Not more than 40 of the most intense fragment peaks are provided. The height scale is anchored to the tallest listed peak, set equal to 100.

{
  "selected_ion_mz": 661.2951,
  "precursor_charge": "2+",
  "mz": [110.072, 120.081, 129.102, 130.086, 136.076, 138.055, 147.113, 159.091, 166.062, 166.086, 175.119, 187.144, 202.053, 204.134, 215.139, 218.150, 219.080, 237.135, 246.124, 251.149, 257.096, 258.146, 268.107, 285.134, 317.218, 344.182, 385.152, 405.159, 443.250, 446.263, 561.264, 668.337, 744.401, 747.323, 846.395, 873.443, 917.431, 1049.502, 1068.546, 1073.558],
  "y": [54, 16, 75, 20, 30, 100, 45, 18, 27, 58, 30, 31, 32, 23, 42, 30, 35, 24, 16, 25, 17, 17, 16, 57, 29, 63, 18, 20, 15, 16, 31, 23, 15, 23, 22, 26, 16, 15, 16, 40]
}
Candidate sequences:
#1 AM[+15.9949]WAVADANGDGK: 0.99
Formula: C55H84N16O20S | Calculated mass: 1320.5769 Da | Precursor error: -0.9 ppm | Matched intensity: 27% | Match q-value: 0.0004 | Order taken from the database: A1-M2, A6-D7, A8-D11
Interpreted peaks: {"129.10": "y1-18", "130.09": "y1-17", "147.11": "y1", "159.09": "immonium W", "204.13": "y2", "219.08": "b2", "405.16": "b3", "561.26": "y6", "747.32": "y8", "846.40": "y9", "917.43": "y10"}

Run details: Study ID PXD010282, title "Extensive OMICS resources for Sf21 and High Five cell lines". Species in the dataset: Spodoptera frugiperda and Trichoplusia ni. Recorded for this sample: strain: Sf21; material: cells; extract: tryptic peptides, high pH reversed-phase prefractionated; method: MaxQuant Andromeda peak list, HCD FTMS. Proteolysis: trypsin. Where isotope peaks gave a fragment's charge, it was converted to its singly charged m/z.